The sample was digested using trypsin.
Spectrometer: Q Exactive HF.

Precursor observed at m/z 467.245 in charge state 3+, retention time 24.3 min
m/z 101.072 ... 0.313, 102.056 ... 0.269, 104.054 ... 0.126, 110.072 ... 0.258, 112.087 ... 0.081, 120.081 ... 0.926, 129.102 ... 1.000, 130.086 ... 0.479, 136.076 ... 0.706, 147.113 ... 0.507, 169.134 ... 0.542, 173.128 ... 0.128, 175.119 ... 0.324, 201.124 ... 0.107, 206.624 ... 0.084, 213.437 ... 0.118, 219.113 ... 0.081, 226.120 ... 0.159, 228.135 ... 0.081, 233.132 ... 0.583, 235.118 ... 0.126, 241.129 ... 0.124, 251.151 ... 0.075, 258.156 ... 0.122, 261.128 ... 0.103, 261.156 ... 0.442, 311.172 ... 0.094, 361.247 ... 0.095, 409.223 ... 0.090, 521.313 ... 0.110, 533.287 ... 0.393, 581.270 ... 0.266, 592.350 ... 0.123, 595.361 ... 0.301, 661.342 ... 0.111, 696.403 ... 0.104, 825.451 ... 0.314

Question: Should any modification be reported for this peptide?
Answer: Yes. Modification entry: oxidation on M6.

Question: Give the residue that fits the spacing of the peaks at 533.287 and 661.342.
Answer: The residue matching the gap of 128.055 is glutamine (Q), residue mass 128.059.

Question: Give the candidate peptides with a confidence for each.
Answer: TRFQQM[Oxidation]AFLNK
Reliability: 0.99
Lower-ranked matches: n/a

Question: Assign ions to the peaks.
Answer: 147.113 y1, 261.156 y2, 521.313 y4, 592.350 y5, 258.156 b2, 533.287 b4, 661.342 b5, 129.102 y1-H2O, 130.086 y1-NH3, 241.129 b2-NH3, 101.072 Imm-Q, 104.054 Imm-M, 112.087 Imm-R-NH3, 120.081 Imm-F

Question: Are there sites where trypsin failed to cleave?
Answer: Missed after R2; count 1.

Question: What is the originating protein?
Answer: DNA gyrase subunit B (gyrB, A0A4Y3QPB6, Microbacterium testaceum), residues 209 to 219; the same sequence is also encoded elsewhere (other genes: 1).

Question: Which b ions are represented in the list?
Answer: b2, b4 and b5.

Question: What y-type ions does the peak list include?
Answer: y1, y2, y4 and y5.